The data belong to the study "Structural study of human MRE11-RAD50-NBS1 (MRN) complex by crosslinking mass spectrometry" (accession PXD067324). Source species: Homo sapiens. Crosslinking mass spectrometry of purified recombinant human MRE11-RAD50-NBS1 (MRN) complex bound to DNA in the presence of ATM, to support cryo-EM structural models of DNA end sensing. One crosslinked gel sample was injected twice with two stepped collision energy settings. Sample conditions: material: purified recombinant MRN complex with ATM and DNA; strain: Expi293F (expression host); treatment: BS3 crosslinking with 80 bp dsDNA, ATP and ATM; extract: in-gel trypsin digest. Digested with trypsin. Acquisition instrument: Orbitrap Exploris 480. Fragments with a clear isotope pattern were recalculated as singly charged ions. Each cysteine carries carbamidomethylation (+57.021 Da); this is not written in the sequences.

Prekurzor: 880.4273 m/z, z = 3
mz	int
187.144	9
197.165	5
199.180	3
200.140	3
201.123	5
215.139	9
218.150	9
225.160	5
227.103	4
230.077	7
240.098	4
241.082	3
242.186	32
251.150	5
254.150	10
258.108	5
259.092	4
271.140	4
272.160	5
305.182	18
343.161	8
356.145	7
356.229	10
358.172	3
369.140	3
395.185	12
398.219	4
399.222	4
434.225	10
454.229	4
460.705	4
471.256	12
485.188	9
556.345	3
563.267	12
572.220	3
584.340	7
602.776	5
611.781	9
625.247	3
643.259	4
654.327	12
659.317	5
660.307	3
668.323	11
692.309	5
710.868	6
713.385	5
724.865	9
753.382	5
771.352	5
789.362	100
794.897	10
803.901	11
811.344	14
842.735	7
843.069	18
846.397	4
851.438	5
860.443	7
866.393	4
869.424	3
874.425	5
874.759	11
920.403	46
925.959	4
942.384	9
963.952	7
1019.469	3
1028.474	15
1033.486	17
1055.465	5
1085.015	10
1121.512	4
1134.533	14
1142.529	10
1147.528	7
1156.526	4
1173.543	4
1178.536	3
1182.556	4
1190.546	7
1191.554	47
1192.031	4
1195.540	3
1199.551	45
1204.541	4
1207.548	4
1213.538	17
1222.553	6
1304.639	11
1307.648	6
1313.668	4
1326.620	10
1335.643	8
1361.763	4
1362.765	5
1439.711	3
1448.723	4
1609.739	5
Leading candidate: LKNDIEEQETLLGTIMPEEESAK with a sodium ion in place of a proton (+21.982 Da); the site is not settled
Confidence in the match: 90%
Not ruled out: none
Protein's organism: Homo sapiens
Fragment matches:
789.362,y7
1191.554,y11
920.403,y8
1199.551,y21++
242.186,b2
305.182,y3
843.069,y22+++ iso1
1033.486,y9
1028.474,y18++
1134.533,y10
471.256,b4
563.267,y5
395.185,y7++
668.323,b11++
1304.639,y12
803.901,b14++
874.759,precursor-NH3+++
1085.015,y19++
794.897,b14-H2O++
434.225,y4
254.150,internal LGT-H2O
356.229,b3
1142.529,y20++
218.150,y2
724.865,b12++
485.188,internal PEEE
187.144,internal TL-CO
215.139,internal TL
611.781,b10++
1335.643,b11
343.161,internal NDI
230.077,internal ND
860.443,b15++
1190.546,y21-H2O++
356.145,internal PEE
842.735,y22+++
584.340,b5
963.952,y17++
1222.553,b10
1307.648,a11
659.317,b11-H2O++
753.382,b13++
771.352,y7-H2O
201.123,y2-NH3
225.160,b2-NH3
602.776,b10-H2O++
713.385,b6
851.438,b15-H2O++
272.160,internal LGT
692.309,y6
874.425,precursor-H2O+++
258.108,internal EQ
227.103,internal PE
259.092,internal EE
925.959,b16++
1204.541,b10-H2O
1173.543,y11-H2O
1121.512,b9
643.259,internal PEEESA
240.098,internal EQ-H2O
454.229,b4-NH3
460.705,y8++
1448.723,b12
241.082,internal EE-H2O
572.220,internal PEEES
200.140,y2-H2O
556.345,a5
1019.469,y18-H2O++
358.172,internal KND